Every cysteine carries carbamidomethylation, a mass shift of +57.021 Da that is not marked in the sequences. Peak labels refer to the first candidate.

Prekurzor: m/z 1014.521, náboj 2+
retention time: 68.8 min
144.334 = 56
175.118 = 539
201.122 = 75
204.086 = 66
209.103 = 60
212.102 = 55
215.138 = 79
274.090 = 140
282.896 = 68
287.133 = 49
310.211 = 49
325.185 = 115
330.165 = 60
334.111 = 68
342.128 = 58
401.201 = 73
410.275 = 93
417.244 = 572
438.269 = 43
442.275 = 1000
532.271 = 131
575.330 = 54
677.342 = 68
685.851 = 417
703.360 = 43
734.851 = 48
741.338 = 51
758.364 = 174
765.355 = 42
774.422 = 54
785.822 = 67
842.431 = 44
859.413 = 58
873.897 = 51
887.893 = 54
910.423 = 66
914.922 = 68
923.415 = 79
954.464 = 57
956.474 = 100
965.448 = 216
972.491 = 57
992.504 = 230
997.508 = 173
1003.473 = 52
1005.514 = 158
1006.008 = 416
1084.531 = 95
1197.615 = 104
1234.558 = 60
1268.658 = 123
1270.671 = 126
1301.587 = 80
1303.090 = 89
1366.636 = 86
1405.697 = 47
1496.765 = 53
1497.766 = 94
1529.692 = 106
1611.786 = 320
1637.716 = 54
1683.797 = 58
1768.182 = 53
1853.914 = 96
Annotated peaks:
- 175.118: y1
- 417.244: y3
- 532.271: y4
- 758.364: y6
- 859.413: y7
- 972.491: y8
- 685.851: y11(2+)
- 215.138: b2
- 1270.671: b11
- 1496.765: b13
- 1611.786: b14
- 1853.914: b16
- 287.133: y2-NH3
- 741.338: y6-NH3
- 677.342: y11-NH3(2+)
- 734.851: y12-NH3(2+)
- 1683.797: y14-NH3
- 310.211: b3-H2O
- 1005.514: prec-H2O(2+)
- 1006.008: prec-NH3(2+)
- 342.128: int. PED
- 1497.766: b13 isotope
Proposed peptides:
1. ITITNDQNRLTPEDIER	99%
Modifications: none
Calculated monoisotopic mass: 2027.0283 Da
Share of listed intensity explained: 46%
Bonds covered: 8 of 16
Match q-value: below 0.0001
Protein: Endoplasmic reticulum chaperone BIP (HSPA5, A0A671V0X6)
Species: Sparus aurata
Probable co-eluting peptide: LPNIHAQQGNSCTSEHALQNGEVDPAVR, 3+, precursor 1014.82. Ions: b3 325.185, b4 438.269, y4 442.275, b5 575.330, b7 774.422, y8 842.431, y9 956.474, y10 1084.531, y11 1197.615, y12 1268.658, b15 1637.716

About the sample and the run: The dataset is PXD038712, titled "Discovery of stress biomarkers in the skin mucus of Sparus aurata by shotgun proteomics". Organism of origin: Sparus aurata. The sample: material: skin mucus; treatment: hypoxia. The protease here was trypsin. Spectrometer: Q Exactive.